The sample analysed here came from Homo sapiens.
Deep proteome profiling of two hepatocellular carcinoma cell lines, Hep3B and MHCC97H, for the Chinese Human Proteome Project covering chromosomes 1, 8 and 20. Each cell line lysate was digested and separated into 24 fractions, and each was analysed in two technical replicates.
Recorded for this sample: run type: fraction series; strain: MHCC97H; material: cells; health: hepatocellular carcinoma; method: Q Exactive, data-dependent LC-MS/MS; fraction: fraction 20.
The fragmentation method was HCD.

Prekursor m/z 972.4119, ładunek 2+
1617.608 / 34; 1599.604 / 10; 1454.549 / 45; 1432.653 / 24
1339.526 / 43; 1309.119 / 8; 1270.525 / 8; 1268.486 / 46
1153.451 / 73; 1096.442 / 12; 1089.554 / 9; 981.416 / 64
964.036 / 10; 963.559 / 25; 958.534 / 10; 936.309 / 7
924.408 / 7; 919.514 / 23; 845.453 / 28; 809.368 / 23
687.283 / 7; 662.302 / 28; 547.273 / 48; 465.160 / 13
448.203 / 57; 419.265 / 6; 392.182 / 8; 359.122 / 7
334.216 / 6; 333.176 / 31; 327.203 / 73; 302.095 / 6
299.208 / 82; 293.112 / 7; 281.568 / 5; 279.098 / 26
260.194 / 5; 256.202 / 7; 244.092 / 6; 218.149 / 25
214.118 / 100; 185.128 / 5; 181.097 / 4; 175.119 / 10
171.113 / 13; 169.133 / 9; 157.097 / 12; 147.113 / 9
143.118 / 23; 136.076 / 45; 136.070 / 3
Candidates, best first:
* [Carbamyl]-LGIYDADGDGDFDVDDAK, 0.99
Chemical formula: C82H118N20O35 | Theoretical neutral mass: 1942.8068 Da | Error: +1.2 ppm | Share of listed intensity explained: 80% | Bond coverage: 16 of 17 | Protein: Aspartyl/asparaginyl beta-hydroxylase (ASPH, Q12797) | Protein positions: 87-104 | Measured neutral mass: 1942.809 Da | Order taken from the database: G10-D11
Fragment assignments: 136.076: immonium Y | 143.118: GI-CO internal | 147.113: y1 | 157.097: b1 | 171.113: GI internal | 214.118: b2 | 218.149: y2 | 244.092: ADG internal | 279.098: YD internal | 299.208: a3 | 327.203: b3 | 333.176: y3 | 359.122: DADG internal | 392.182: IYD internal | 448.203: y4 | 465.160: YDAD internal | 547.273: y5 | 662.302: y6 | 809.368: y7 | 981.416: y9 | 1096.442: y10 | 1153.451: y11 | 1268.486: y12 | 1339.526: y13 | 1454.549: y14 | 1599.604: y15-H2O | 1617.608: y15